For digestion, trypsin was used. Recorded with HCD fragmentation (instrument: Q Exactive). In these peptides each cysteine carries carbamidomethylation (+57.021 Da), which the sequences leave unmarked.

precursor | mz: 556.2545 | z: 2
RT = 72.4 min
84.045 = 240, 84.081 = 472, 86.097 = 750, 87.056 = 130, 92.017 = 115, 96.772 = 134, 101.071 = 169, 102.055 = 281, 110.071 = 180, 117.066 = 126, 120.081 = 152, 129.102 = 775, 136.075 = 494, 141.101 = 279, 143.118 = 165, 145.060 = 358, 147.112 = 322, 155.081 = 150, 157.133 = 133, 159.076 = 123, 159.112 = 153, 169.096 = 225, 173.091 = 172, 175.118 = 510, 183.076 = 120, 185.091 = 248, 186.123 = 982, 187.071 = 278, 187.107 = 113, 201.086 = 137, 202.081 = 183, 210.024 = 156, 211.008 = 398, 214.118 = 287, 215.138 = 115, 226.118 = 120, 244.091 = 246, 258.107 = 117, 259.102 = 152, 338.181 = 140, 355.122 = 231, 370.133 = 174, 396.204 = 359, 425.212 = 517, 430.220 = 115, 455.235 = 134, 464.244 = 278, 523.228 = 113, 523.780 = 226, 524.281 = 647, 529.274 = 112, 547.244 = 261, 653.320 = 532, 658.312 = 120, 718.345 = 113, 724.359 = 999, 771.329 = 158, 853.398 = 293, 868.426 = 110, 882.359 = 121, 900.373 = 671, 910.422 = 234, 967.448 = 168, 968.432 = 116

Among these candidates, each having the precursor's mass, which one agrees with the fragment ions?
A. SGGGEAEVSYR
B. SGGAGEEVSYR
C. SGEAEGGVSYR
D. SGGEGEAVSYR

A - SGGGEAEVSYR.

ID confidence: 99%
Labelled peaks:
m/z 175.118: y1
m/z 338.181: y2
m/z 425.212: y3
m/z 524.281: y4
m/z 653.320: y5
m/z 724.359: y6
m/z 853.398: y7
m/z 910.422: y8
m/z 967.448: y9
m/z 145.060: b2
m/z 202.081: b3
m/z 259.102: b4
m/z 370.133: b5-H2O
m/z 117.066: a2
m/z 547.244: precursor-H2O^2+
m/z 244.091: internal GGE
m/z 258.107: internal GEA
m/z 84.045: imm(E-H2O)
m/z 102.055: imm(E)
m/z 136.075: imm(Y)